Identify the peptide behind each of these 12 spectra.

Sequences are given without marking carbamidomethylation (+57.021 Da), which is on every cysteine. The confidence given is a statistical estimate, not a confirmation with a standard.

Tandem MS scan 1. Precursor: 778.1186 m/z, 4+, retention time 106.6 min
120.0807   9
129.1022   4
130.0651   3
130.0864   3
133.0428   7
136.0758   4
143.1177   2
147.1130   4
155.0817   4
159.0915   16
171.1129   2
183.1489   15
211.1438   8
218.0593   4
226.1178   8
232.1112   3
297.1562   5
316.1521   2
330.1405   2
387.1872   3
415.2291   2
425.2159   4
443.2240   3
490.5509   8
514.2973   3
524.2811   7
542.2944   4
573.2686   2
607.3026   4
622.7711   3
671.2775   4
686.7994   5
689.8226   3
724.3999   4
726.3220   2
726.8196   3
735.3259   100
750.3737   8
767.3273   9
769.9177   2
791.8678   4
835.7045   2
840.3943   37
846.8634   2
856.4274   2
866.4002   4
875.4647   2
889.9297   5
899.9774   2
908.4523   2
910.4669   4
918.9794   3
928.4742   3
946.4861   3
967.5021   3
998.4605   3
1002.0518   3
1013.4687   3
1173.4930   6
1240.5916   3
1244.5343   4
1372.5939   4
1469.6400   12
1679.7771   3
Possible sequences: {"GGAGSLVTVDAWGCVPLPGAACFVCGRSCK": "confident"}
What each peak is:
* 120.0807 = Imm-F
* 129.1022 = y1-18
* 130.0864 = y1-17
* 133.0428 = Imm-C(cam)
* 147.1130 = y1
* 155.0817 = int PG
* 159.0915 = Imm-W
* 183.1489 = int PL-28
* 211.1438 = int PL
* 218.0593 = int GC
* 226.1178 = int PGA
* 297.1562 = int PGAA
* 316.1521 = int TVD
* 330.1405 = b5
* 387.1872 = int TVDA
* 415.2291 = a6
* 425.2159 = b6-18
* 443.2240 = b6
* 490.5509 = y13(3+)
* 514.2973 = a7
* 524.2811 = b7-18
* 542.2944 = b7
* 607.3026 = y5
* 622.7711 = y10(2+)
* 686.7994 = y12(2+)
* 724.3999 = b9-18
* 726.3220 = y13-18(2+)
* 726.8196 = y13-17(2+)
* 735.3259 = y13(2+)
* 767.3273 = y6
* 791.8678 = y14(2+)
* 840.3943 = y15(2+)
* 866.4002 = y7
* 889.9297 = y16(2+)
* 910.4669 = b11-18
* 928.4742 = b11
* 998.4605 = y18(2+)
* 1013.4687 = y8
* 1173.4930 = y9
* 1244.5343 = y10
* 1372.5939 = y12
* 1469.6400 = y13
* 1679.7771 = y15

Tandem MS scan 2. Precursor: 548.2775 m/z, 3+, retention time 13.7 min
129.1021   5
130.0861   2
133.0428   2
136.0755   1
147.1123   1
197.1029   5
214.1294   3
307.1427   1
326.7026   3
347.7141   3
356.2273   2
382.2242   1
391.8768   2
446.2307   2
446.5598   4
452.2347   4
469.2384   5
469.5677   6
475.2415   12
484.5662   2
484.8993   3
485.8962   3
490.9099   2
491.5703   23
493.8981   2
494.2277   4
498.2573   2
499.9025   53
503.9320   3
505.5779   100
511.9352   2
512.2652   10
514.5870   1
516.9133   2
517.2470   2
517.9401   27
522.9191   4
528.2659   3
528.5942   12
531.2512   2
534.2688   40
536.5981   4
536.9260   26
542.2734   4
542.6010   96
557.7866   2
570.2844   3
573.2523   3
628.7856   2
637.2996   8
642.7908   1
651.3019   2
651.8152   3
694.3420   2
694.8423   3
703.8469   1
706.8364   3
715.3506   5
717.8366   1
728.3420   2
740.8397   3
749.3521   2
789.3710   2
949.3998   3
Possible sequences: {"GRRPARCYRYCK": "confident"}
What each peak is:
* 129.1021 = y1-18
* 130.0861 = y1-17
* 133.0428 = Imm-C(cam)
* 136.0755 = Imm-Y
* 147.1123 = y1
* 197.1029 = b2-17
* 214.1294 = b2
* 307.1427 = y2
* 347.7141 = b6(2+)
* 542.2734 = precursor-18(3+)
* 542.6010 = precursor-17(3+)
* 628.7856 = y9-17(2+)
* 637.2996 = y9(2+)
* 706.8364 = y10-17(2+)
* 715.3506 = y10(2+)
* 789.3710 = y5
* 949.3998 = y6

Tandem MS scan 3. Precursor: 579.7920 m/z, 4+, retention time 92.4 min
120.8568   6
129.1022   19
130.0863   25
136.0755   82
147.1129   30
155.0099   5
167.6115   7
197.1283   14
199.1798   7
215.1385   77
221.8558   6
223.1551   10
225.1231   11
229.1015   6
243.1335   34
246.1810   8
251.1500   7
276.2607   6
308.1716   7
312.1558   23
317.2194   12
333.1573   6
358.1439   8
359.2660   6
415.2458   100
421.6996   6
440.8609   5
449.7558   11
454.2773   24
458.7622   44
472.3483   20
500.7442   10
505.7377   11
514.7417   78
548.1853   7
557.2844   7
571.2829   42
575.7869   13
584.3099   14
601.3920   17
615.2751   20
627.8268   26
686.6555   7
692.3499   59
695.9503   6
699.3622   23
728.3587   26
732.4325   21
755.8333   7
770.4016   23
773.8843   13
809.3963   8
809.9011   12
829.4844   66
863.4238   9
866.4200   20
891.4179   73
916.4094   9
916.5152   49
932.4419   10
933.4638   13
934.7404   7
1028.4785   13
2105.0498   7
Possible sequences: {"EREAELYHILEYANMHGLK": "confident"}
What each peak is:
* 129.1022 = y1-18
* 130.0863 = y1-17
* 136.0755 = Imm-Y
* 147.1129 = y1
* 215.1385 = int EL-28
* 223.1551 = int HI-28
* 225.1231 = int EL-18
* 243.1335 = int EL
* 251.1500 = int HI
* 308.1716 = int HGL
* 317.2194 = y3
* 454.2773 = y4
* 505.7377 = b8-18(2+)
* 514.7417 = b8(2+)
* 571.2829 = b9(2+)
* 615.2751 = b5
* 627.8268 = b10(2+)
* 692.3499 = b11(2+)
* 699.3622 = y6
* 728.3587 = b6
* 770.4016 = y7
* 773.8843 = b12(2+)
* 809.3963 = b13(2+)
* 809.9011 = b13(2+)+i
* 863.4238 = a7
* 866.4200 = b14(2+)
* 891.4179 = b7
* 933.4638 = y8
* 1028.4785 = b8

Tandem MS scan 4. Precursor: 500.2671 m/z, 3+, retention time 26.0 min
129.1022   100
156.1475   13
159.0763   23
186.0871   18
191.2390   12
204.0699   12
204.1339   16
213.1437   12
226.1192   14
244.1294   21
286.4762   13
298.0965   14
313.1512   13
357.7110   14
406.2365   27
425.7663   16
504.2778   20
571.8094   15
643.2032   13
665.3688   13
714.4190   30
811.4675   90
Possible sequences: {"TGQASDKPPLTAQGK": "fairly confident"}
What each peak is:
* 129.1022 = y1-18
* 159.0763 = b2
* 186.0871 = int GQ
* 204.1339 = y2
* 244.1294 = y5-17(2+)
* 357.7110 = y7(2+)
* 406.2365 = y8(2+)
* 504.2778 = y5
* 714.4190 = y7
* 811.4675 = y8

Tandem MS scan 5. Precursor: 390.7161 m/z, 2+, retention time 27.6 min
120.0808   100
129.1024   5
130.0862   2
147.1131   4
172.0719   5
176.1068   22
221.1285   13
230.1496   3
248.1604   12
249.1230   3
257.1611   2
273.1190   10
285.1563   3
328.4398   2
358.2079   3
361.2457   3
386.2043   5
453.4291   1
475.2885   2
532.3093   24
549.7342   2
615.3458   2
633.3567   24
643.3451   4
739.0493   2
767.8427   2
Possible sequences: {"FTGNITK": "confident"}
What each peak is:
* 120.0808 = Imm-F
* 129.1024 = y1-18
* 130.0862 = y1-17
* 147.1131 = y1
* 172.0719 = int GN
* 221.1285 = a2
* 230.1496 = y2-18
* 248.1604 = y2
* 249.1230 = b2
* 273.1190 = int TGN
* 285.1563 = int GNI
* 361.2457 = y3
* 386.2043 = int TGNI
* 475.2885 = y4
* 532.3093 = y5
* 615.3458 = y6-18
* 633.3567 = y6

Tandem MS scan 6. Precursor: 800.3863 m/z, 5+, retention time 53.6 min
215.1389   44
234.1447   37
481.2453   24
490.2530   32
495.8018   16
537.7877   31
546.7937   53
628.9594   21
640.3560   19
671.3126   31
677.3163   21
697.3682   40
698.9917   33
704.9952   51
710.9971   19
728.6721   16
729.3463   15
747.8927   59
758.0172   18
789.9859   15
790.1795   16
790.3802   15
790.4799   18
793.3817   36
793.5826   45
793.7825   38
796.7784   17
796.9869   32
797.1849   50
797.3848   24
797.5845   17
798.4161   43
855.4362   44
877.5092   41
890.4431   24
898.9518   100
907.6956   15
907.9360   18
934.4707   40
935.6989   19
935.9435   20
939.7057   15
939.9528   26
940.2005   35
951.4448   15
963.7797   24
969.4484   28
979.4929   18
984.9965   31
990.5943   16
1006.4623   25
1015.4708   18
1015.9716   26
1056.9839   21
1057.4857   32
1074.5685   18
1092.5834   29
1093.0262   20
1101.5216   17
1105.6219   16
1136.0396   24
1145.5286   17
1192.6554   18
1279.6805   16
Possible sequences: {"EIEHSRGGLLPNGDHDSSQTASNTTNSSDLSSSRIISK": "confident"}
What each peak is:
* 215.1389 = a2
* 234.1447 = y2
* 481.2453 = b9-18(2+)
* 490.2530 = b9(2+)
* 495.8018 = y9(2+)
* 537.7877 = b10-18(2+)
* 546.7937 = b10(2+)
* 677.3163 = b19(3+)
* 697.3682 = y13(2+)
* 710.9971 = b20(3+)
* 747.8927 = y14(2+)
* 790.4799 = y7
* 796.7784 = precursor-18(5+)
* 796.9869 = precursor-17(5+)
* 797.1849 = precursor-17(5+)+i
* 797.3848 = precursor-17(5+)+2i
* 797.5845 = precursor-17(5+)+3i
* 798.4161 = y15(2+)
* 855.4362 = y16(2+)
* 877.5092 = y8
* 890.4431 = y17-17(2+)
* 898.9518 = y17(2+)
* 934.4707 = y18(2+)
* 951.4448 = b18(2+)
* 969.4484 = y28(3+)
* 979.4929 = b9
* 984.9965 = y19(2+)
* 990.5943 = y9
* 1006.4623 = b19-18(2+)
* 1015.4708 = b19(2+)
* 1015.9716 = b19(2+)+i
* 1056.9839 = b20-18(2+)
* 1057.4857 = b20-17(2+)
* 1074.5685 = b10-18
* 1092.5834 = b10
* 1101.5216 = b21(2+)
* 1105.6219 = y10
* 1192.6554 = y11
* 1279.6805 = y12

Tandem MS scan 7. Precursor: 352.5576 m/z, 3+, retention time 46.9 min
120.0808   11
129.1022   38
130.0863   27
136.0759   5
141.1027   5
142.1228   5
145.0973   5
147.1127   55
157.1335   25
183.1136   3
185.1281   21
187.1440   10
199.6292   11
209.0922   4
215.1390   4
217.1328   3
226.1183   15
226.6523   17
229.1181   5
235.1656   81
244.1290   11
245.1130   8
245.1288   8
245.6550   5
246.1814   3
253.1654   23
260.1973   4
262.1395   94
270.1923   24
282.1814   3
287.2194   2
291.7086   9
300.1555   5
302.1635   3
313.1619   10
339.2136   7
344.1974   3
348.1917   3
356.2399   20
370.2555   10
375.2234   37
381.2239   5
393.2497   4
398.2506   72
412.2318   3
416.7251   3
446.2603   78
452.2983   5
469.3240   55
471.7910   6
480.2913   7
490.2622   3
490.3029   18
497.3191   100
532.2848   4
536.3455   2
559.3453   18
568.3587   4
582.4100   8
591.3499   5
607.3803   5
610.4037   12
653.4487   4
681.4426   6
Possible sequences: {"IRQVLALDK": "confident"}
What each peak is:
* 129.1022 = y1-18
* 130.0863 = y1-17
* 147.1127 = y1
* 157.1335 = int LA-28
* 185.1281 = int LA
* 199.6292 = b3(2+)
* 229.1181 = int LD
* 244.1290 = y2-18
* 245.1130 = y2-17
* 253.1654 = b2-17
* 262.1395 = y2
* 270.1923 = b2
* 300.1555 = int ALD
* 370.2555 = a3
* 375.2234 = y3
* 381.2239 = b3-17
* 398.2506 = b3
* 446.2603 = y4
* 469.3240 = a4
* 471.7910 = y8(2+)
* 480.2913 = b4-17
* 497.3191 = b4
* 559.3453 = y5
* 582.4100 = a5
* 610.4037 = b5
* 653.4487 = a6
* 681.4426 = b6

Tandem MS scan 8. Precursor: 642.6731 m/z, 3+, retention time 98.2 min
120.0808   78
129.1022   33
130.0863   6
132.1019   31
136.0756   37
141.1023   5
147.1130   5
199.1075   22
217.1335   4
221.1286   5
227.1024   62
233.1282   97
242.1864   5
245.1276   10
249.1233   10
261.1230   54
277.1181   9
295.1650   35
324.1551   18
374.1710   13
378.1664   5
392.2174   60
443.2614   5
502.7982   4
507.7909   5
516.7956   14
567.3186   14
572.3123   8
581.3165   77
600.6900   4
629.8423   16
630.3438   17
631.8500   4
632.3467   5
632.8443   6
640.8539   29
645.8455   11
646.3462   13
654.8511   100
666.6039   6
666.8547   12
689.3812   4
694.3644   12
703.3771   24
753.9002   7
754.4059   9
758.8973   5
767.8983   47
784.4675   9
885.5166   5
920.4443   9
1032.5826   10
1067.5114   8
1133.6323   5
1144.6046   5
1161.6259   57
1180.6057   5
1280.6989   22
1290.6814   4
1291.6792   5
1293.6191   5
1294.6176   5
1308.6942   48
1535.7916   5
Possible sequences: {"KLTGREVTFEFPEPYL": "confident"}
What each peak is:
* 120.0808 = Imm-F
* 132.1019 = y1
* 136.0756 = Imm-Y
* 199.1075 = int PE-28
* 217.1335 = int FP-28
* 221.1286 = int TF-28
* 227.1024 = int PE
* 233.1282 = int PY-28
* 242.1864 = b2
* 245.1276 = int FP
* 249.1233 = int TF
* 261.1230 = int PY
* 277.1181 = int FE
* 295.1650 = y2
* 324.1551 = int PEP
* 374.1710 = int EFP
* 378.1664 = int TFE
* 392.2174 = y3
* 443.2614 = b8(2+)
* 507.7909 = b9-18(2+)
* 516.7956 = b9(2+)
* 572.3123 = b10-18(2+)
* 581.3165 = b10(2+)
* 645.8455 = b11-18(2+)
* 646.3462 = b11-18(2+)+i
* 654.8511 = b11(2+)
* 703.3771 = b12(2+)
* 758.8973 = b13-18(2+)
* 767.8983 = b13(2+)
* 784.4675 = b7
* 885.5166 = b8
* 1032.5826 = b9
* 1133.6323 = a10
* 1144.6046 = b10-17
* 1161.6259 = b10
* 1280.6989 = a11
* 1290.6814 = b11-18
* 1291.6792 = b11-17
* 1308.6942 = b11

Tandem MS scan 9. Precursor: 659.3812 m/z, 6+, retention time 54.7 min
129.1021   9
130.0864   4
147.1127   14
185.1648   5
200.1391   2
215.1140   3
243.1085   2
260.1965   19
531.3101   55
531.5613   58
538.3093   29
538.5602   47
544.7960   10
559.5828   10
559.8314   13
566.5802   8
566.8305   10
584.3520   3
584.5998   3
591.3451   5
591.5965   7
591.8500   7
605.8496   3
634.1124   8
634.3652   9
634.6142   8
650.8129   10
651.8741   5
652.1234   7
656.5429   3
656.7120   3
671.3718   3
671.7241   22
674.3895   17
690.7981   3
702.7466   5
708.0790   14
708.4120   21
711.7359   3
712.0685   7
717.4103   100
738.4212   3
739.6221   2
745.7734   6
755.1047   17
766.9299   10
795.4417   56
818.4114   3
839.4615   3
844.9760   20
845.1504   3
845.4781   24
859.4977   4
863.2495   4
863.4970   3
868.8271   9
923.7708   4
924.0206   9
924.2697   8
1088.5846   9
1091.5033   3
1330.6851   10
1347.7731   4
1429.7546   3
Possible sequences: {"NLARRGPQAQIAKPIRAGGGHLVGGGAPGVVRPAPAQDIK": "fairly confident"}
What each peak is:
* 129.1021 = y1-18
* 130.0864 = y1-17
* 147.1127 = y1
* 200.1391 = a2
* 243.1085 = int AGGG
* 260.1965 = y2
* 656.5429 = precursor-17(6+)
* 656.7120 = precursor-17(6+)+i
* 671.3718 = y6
* 671.7241 = b20(3+)
* 674.3895 = y13(2+)
* 717.4103 = b21(3+)
* 738.4212 = y15(2+)
* 755.1047 = b22(3+)
* 766.9299 = y16(2+)
* 795.4417 = y17(2+)
* 839.4615 = y8
* 844.9760 = y18(2+)
* 845.1504 = b26(3+)
* 845.4781 = y18(2+)+i
* 868.8271 = b27(3+)
* 1347.7731 = y13

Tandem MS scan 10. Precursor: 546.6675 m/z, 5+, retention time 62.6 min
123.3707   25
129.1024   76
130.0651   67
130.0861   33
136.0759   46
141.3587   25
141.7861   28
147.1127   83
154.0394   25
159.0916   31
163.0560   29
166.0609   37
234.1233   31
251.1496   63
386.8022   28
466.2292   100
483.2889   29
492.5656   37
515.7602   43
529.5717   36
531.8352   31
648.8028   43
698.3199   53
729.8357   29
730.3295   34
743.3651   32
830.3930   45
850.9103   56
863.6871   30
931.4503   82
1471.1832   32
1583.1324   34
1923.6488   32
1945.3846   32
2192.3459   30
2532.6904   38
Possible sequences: {"IHGVDWSPHHEYQLVTSSHDGSIK": "fairly confident"}
What each peak is:
* 129.1024 = y1-18
* 130.0861 = y1-17
* 136.0759 = Imm-Y
* 147.1127 = y1
* 159.0916 = Imm-W
* 251.1496 = b2
* 466.2292 = y9(2+)
* 515.7602 = y10(2+)
* 529.5717 = b13(3+)
* 729.8357 = b12(2+)
* 743.3651 = y7
* 830.3930 = y8
* 850.9103 = y15(2+)
* 931.4503 = y9

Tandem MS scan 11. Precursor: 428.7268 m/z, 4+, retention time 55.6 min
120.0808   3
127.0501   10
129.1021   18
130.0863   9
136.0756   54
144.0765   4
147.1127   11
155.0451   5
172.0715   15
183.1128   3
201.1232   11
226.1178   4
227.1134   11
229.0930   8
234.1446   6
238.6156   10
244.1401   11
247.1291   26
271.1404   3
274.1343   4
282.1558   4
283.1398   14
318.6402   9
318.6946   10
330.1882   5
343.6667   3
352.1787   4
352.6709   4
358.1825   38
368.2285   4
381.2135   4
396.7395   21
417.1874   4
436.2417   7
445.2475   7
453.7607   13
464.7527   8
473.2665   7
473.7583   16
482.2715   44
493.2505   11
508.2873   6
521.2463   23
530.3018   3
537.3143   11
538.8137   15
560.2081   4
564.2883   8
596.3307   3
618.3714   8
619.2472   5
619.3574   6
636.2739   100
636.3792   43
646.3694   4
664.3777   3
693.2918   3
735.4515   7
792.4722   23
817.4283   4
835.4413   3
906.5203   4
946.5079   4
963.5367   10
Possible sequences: {"SRNYDLGNGVVRFSK": "confident"}
What each peak is:
* 120.0808 = Imm-F
* 129.1021 = y1-18
* 130.0863 = y1-17
* 136.0756 = Imm-Y
* 144.0765 = int GN-28
* 147.1127 = y1
* 172.0715 = int GN
* 227.1134 = b2-17
* 229.0930 = int GNG
* 234.1446 = y2
* 244.1401 = b2
* 271.1404 = int NGV
* 318.6402 = b5(2+)
* 318.6946 = y5(2+)
* 330.1882 = a3
* 358.1825 = b3
* 368.2285 = y6(2+)
* 381.2135 = y3
* 396.7395 = y7(2+)
* 445.2475 = y8-17(2+)
* 453.7607 = y8(2+)
* 473.2665 = y9-18(2+)
* 473.7583 = y9-17(2+)
* 482.2715 = y9(2+)
* 493.2505 = a4
* 521.2463 = b4
* 530.3018 = y10-17(2+)
* 537.3143 = y4
* 538.8137 = y10(2+)
* 596.3307 = y11(2+)
* 618.3714 = y5-18
* 619.2472 = b5-17
* 619.3574 = y5-17
* 636.2739 = b5
* 636.3792 = y5
* 735.4515 = y6
* 792.4722 = y7
* 906.5203 = y8
* 946.5079 = y9-17
* 963.5367 = y9

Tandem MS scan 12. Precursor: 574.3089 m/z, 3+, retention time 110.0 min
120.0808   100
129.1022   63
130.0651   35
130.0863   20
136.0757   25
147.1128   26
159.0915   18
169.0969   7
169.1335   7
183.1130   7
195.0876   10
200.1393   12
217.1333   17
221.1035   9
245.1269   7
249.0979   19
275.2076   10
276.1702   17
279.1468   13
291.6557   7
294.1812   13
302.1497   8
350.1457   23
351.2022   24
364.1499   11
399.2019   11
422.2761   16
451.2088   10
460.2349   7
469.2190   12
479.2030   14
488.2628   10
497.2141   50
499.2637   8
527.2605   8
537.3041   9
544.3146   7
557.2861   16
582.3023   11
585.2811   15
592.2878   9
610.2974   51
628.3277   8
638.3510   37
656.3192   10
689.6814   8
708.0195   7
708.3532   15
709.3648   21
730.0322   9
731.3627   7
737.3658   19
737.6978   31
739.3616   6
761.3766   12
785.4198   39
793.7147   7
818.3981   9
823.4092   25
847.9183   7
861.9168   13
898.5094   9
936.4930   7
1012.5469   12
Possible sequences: {"[-17.0265]-QHTFLVNLFTDFKK": "confident"}
What each peak is:
* 120.0808 = Imm-F
* 129.1022 = y1-18
* 130.0863 = y1-17
* 147.1128 = y1
* 221.1035 = a2
* 249.0979 = b2
* 275.2076 = y2
* 276.1702 = int FK
* 350.1457 = b3
* 364.1499 = int FTD
* 422.2761 = y3
* 460.2349 = b8-17(2+)
* 469.2190 = a4
* 479.2030 = b4-18
* 497.2141 = b4
* 499.2637 = int HTFL
* 537.3041 = y4
* 582.3023 = a5
* 592.2878 = b5-18
* 610.2974 = b5
* 638.3510 = y5
* 709.3648 = b6
* 785.4198 = y6
* 823.4092 = b7
* 898.5094 = y7
* 936.4930 = b8
* 1012.5469 = y8

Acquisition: Material from Trichoplusia ni was analysed. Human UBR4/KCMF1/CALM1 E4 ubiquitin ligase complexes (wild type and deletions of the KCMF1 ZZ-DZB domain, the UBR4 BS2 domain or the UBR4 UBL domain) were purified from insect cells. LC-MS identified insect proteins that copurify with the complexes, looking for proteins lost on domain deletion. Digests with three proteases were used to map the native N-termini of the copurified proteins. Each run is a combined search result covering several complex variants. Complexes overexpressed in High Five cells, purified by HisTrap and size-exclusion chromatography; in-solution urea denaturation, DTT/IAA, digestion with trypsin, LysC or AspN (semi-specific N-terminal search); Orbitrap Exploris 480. Sample conditions: strain: High Five cells; material: purified recombinant human UBR4/KCMF1/CALM1 complex with copurified insect proteins; extract: HisTrap affinity and size-exclusion purification. Protein digestion was performed with trypsin. Peptides were fragmented with HCD and the spectra were recorded on Orbitrap Exploris 480.